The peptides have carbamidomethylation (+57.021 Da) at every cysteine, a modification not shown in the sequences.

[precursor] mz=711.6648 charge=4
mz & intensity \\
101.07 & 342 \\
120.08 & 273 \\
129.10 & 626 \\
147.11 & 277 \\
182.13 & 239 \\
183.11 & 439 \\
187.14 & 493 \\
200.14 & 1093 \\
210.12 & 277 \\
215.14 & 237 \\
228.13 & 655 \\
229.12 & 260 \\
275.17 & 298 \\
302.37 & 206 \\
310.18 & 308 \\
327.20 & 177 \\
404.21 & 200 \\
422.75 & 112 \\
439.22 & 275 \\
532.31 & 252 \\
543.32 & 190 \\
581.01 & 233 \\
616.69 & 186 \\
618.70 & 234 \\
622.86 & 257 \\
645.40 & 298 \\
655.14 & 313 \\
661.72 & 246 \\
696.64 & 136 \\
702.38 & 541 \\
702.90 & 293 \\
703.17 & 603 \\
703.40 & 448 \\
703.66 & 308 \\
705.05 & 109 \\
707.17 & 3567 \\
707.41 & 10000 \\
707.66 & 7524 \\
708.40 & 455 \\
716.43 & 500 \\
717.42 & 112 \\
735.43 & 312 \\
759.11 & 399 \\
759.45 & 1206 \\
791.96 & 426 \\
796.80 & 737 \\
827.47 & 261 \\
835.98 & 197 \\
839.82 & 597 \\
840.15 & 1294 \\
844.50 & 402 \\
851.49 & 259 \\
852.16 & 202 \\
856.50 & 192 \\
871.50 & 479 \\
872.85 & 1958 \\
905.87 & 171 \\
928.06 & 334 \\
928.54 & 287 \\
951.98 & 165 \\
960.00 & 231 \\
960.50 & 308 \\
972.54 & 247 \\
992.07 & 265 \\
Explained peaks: 101.07: a1 | 129.10: y1-H2O | 147.11: y1 | 200.14: a2 | 210.12: b2-H2O | 228.13: b2 | 229.12: int. VE | 275.17: y2 | 310.18: b3-NH3 | 327.20: b3 | 404.21: y3 | 422.75: y7++ | 439.22: b4-NH3 | 532.31: y4 | 543.32: y9++ | 616.69: y16+++ | 622.86: b11-NH3++ | 645.40: y5 | 707.17: precursor-H2O++++ | 707.41: precursor-NH3++++ | 707.66: precursor-NH3++++ M+1 | 716.43: y6 | 735.43: y19+++ | 759.11: y20+++ | 791.96: y14++ | 796.80: y21+++ | 827.47: y7-NH3 | 835.98: b15-NH3++ | 839.82: y22+++ | 840.15: y22+++ M+1 | 844.50: y7 | 871.50: b16-NH3++ | 872.85: y23+++ | 905.87: y24+++ | 972.54: y8 | 992.07: b18-NH3++
Leading candidate: QVVELAVKEHKAEILALQQALKEQK
Estimated probability: 99%
Molecular formula: C127H219N35O38; Theoretical neutral mass: 2842.6280 Da; Bonds covered: 17 of 24; Protein: Citron Rho-interacting kinase (CIT, O14578); Species: Homo sapiens; Precursor neutral mass: 2842.630 Da; Residues whose order the peaks leave open: V7-E9, H10-K11, A12-A16

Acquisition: The specimen is from Homo sapiens. Sample details: material: cultured breast cancer cells. The digesting enzyme was trypsin. Method used for fragmentation: HCD.